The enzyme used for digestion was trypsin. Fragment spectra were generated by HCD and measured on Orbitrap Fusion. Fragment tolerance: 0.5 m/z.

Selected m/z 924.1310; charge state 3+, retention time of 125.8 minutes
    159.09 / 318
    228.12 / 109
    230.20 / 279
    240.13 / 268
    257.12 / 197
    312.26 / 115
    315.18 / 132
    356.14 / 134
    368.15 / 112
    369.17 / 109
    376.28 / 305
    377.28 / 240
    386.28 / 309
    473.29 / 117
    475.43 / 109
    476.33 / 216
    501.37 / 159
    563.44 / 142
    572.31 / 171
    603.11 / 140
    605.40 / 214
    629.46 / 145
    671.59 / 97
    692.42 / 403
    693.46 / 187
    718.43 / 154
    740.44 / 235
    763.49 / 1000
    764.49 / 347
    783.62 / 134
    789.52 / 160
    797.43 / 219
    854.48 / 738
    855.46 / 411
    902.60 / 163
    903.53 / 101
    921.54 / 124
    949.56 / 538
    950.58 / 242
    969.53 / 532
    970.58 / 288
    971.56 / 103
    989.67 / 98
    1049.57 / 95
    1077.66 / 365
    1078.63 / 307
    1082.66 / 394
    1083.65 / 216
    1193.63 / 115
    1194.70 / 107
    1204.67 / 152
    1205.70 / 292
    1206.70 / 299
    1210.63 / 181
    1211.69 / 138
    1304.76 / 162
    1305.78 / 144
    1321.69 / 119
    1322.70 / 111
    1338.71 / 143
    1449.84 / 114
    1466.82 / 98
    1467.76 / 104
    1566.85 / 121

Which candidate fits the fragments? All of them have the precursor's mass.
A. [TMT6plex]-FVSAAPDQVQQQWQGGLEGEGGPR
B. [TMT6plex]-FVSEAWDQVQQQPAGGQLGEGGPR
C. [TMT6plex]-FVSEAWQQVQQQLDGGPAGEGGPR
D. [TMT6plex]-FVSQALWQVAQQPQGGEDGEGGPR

C.

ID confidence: very high
Peak labels:
  159.09 Imm-W
  312.26 y3-NH3+
  386.28 y4+
  475.43 b6++
  476.33 b2+
  563.44 b3+
  572.31 y6+
  692.42 b4+
  693.46 b4+ 13C
  740.44 y8+
  763.49 b5+
  764.49 b5+ 13C
  783.62 y16++
  797.43 y9+
  854.48 y10+
  855.46 y10+ 13C
  902.60 y18-H2O++
  921.54 a6+
  949.56 b6+
  950.58 b6+ 13C
  969.53 y11+
  970.58 y11+ 13C
  1077.66 b7+
  1078.63 b7+ 13C
  1082.66 y12+
  1083.65 y12+ 13C
  1205.70 b8+
  1210.63 y13+
  1211.69 y13+ 13C
  1304.76 b9+
  1305.78 b9+ 13C
  1321.69 y14-NH3+
  1322.70 y14-NH3+ 13C
  1338.71 y14+
  1466.82 y15+
  1467.76 y15+ 13C